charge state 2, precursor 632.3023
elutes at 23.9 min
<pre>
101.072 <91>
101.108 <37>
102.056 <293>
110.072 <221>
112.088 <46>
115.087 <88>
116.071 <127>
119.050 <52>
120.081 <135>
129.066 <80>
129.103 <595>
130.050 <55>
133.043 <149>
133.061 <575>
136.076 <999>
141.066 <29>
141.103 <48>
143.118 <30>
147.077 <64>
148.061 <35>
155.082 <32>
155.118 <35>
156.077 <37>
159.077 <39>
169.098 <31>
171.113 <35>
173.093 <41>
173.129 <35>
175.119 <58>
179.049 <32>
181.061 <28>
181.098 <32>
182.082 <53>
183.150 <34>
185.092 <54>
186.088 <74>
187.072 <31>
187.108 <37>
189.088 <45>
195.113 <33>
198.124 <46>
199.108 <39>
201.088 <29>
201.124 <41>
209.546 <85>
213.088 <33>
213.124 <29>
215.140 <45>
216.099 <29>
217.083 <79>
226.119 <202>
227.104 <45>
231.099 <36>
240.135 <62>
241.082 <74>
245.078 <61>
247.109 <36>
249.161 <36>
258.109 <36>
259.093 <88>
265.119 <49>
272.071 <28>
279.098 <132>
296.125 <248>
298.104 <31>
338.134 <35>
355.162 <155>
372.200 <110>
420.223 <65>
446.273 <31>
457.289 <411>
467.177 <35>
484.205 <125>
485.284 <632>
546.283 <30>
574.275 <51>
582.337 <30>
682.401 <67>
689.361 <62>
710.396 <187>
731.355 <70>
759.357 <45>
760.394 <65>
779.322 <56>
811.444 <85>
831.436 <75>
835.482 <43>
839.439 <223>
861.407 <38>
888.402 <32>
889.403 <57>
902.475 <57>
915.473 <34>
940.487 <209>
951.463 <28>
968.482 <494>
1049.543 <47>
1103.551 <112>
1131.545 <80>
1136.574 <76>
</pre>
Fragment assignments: 133.061 is y(1)+ +N, 296.125 is y(2)+ +Y, 779.322 is y(6)+, 372.200 is b(3)+ +RSQ, 485.284 is b(4)+ +L, 582.337 is b(5)+ +P, 710.396 is b(6)+ +Q, 839.439 is b(7)+ +E, 420.223 is b(7)++, 968.482 is b(8)+ +E, 1131.545 is b(9)+ +Y, 279.098 is y(2)-NH3+, 951.463 is b(8)-NH3+, 457.289 is a(4)+, 682.401 is a(6)+, 811.444 is a(7)+, 940.487 is a(8)+, 1103.551 is a(9)+, 355.162 is internal PQE, 484.205 is internal PQEE, 101.072 is imm Q, 102.056 is imm E, 112.088 is imm R-NH3, 136.076 is imm Y
Putative peptide: RSQLPQEEYN (prob. 99%)
Elemental formula: C53H82N16O20; Monoisotopic mass: 1262.5891 Da; Precursor error: +0.7 ppm; Intensity explained: 54%; Backbone bonds with an ion: 7 of 9; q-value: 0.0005

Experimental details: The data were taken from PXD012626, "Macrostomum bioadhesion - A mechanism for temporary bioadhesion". Sample origin: Macrostomum lignano. Proteins were digested with Lys-N. Peptides were fragmented with HCD and the spectra were recorded on Q Exactive.